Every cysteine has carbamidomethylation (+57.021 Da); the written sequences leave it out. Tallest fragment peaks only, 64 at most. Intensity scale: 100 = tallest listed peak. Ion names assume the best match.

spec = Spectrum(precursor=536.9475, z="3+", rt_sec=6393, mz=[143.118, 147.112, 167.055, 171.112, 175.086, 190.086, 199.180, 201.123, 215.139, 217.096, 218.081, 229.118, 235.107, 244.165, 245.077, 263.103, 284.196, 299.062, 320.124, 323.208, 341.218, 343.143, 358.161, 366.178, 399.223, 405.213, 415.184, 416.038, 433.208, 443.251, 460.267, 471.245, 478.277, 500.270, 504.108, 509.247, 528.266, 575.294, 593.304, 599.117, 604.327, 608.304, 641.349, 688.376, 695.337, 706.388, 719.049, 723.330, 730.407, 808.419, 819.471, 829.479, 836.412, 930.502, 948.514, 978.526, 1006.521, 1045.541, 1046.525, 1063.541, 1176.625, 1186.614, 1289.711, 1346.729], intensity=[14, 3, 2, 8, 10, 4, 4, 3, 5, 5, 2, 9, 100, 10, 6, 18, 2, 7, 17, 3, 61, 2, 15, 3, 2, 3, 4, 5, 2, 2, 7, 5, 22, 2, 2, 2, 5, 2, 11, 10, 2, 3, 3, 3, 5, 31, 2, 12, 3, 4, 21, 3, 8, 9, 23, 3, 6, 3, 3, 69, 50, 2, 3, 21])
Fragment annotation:
147.112,y1
244.165,y2
341.218,y3
171.112,y3^2
478.277,y4
593.304,y5
706.388,y6
819.471,y7
948.514,y8
1063.541,y9
1176.625,y10
1289.711,y11
1346.729,y12
263.103,b2
320.124,b3
433.208,b4
323.208,y3-18
460.267,y4-18
575.294,y5-18
688.376,y6-18
930.502,y8-18
235.107,a2
405.213,a4
201.123,int. ID-28
229.118,int. ID
245.077,int. DE
284.196,int. GII
358.161,int. IDE
366.178,int. LDH
399.223,int. GIID
471.245,int. IIDE
Candidate: DFGIIDEILDHPPK (confidence 99%)
Molecular formula: C74H113N17O23
Error: +0.7 ppm
Intensity explained: 78%
Neutral mass: 1607.821 Da

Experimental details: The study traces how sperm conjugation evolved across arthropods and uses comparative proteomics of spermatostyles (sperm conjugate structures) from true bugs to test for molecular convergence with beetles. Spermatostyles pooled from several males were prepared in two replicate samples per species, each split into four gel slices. Sample conditions: organism: Cuerna striata; material: spermatostyles (pooled from several males); extract: SDS-PAGE gel slice, in-gel tryptic digest; fraction: gel slice 3. Enzymatic digestion was performed using trypsin. Spectrometer: Orbitrap Fusion Lumos.